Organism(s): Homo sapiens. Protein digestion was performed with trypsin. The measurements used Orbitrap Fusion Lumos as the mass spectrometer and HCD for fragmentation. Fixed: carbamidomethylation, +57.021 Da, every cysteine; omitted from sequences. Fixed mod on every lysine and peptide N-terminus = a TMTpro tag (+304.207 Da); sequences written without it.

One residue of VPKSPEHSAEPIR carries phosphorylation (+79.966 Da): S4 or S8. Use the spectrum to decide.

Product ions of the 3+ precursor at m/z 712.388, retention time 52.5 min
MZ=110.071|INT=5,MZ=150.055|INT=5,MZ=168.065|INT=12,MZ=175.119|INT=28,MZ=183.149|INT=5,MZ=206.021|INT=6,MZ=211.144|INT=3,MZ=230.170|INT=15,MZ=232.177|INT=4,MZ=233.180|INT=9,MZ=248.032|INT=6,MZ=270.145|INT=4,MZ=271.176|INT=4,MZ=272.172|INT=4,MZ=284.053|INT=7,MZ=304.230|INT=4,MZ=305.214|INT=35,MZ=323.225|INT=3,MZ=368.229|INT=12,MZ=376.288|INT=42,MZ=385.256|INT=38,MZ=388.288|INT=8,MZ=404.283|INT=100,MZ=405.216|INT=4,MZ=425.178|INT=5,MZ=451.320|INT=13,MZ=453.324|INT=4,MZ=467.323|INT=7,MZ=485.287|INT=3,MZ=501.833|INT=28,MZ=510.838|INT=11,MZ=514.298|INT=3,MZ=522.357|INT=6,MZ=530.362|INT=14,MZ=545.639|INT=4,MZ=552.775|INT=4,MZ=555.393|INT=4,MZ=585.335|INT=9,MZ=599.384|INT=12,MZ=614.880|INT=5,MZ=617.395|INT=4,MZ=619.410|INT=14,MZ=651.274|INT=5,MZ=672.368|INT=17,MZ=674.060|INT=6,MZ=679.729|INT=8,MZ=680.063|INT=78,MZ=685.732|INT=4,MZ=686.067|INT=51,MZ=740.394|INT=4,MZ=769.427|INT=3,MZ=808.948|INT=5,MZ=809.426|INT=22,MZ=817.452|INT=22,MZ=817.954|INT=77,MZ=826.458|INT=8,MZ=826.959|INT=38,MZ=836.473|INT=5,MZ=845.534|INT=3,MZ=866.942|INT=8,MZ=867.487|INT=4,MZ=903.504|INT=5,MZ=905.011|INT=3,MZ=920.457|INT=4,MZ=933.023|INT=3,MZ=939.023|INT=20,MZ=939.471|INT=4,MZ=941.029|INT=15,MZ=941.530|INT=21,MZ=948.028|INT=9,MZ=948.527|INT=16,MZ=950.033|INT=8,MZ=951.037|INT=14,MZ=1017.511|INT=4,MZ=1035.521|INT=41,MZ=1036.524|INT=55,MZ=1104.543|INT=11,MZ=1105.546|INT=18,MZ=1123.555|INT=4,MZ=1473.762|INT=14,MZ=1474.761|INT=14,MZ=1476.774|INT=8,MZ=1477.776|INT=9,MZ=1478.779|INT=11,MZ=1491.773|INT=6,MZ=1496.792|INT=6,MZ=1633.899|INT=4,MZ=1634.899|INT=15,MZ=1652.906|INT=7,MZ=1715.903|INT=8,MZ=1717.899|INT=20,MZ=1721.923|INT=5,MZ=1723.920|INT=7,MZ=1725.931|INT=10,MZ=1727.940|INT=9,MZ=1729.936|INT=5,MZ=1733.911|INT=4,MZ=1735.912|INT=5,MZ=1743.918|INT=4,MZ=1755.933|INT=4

The modification resides on S4; written in full, VPKS[Phospho]PEHSAEPIR. S4, not S8, is consistent with y6 at 672.368, y7 at 809.426 and y9 at 1035.521.

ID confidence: 0.99
Interpreted peaks:
175.119,y1 +R
385.256,y3 +PI
514.298,y4 +E
585.335,y5 +A
672.368,y6 +S
809.426,y7 +H
405.216,y7++
1035.521,y9 +PE
404.283,b1 +V
467.323,b3++ +PK
271.176,y2-NH3
368.229,y3-NH3
920.457,y8-H2O
1017.511,y9-H2O
1104.543,y10-H3PO4
552.775,y10-H3PO4++
1633.899,y12-H3PO4
817.452,y12-H3PO4++
501.833,b4-H3PO4++
614.880,b6-H3PO4++
826.959,b10-H3PO4++
866.942,b10-H2O++
376.288,a1
679.729,parent-H3PO4+++
425.178,internal EHSA
651.274,internal PEHSAE
110.071,imm H
305.214,whole tag